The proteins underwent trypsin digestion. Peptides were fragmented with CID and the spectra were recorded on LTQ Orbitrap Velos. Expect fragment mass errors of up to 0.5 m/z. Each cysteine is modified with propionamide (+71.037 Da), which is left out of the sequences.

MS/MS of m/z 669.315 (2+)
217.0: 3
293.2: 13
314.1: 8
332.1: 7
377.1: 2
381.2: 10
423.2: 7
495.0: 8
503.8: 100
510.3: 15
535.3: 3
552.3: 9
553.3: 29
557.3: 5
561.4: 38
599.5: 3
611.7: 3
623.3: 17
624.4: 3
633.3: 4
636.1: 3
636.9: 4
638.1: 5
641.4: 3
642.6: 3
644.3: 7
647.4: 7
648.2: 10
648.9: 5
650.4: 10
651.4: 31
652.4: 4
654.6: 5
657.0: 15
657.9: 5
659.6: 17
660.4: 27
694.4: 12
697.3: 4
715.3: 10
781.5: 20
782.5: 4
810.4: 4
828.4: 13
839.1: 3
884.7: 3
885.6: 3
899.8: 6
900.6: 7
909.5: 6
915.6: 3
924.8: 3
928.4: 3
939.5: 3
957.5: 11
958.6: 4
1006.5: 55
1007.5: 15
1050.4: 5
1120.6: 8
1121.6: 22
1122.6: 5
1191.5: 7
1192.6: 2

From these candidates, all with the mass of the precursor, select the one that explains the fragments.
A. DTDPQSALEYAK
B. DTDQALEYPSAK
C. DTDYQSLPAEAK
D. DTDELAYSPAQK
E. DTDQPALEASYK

Answer: A
Totals of matched b and y ions: 20 for A, 11 for B, 12 for C, 8 for D and 10 for E.

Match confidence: confident
Fragment matches: 381.2: y(3), 510.3: y(4), 623.3: y(5), 694.4: y(6), 781.5: y(7), 909.5: y(8), 1006.5: y(9), 503.8: y(9)²⁺, 1121.6: y(10), 561.4: y(10)²⁺, 217.0: b(2), 332.1: b(3), 557.3: b(5), 644.3: b(6), 715.3: b(7), 828.4: b(8), 957.5: b(9), 1120.6: b(10), 1191.5: b(11), 552.3: y(10)-H2O²⁺, 314.1: b(3)-H2O, 697.3: b(7)-H2O, 810.4: b(8)-H2O, 939.5: b(9)-H2O, 660.4: parent-H2O²⁺, 624.4: y(5)+i, 782.5: y(7)+i, 958.6: b(9)+i, 1007.5: y(9)+i, 1122.6: y(10)+i, 1192.6: b(11)+i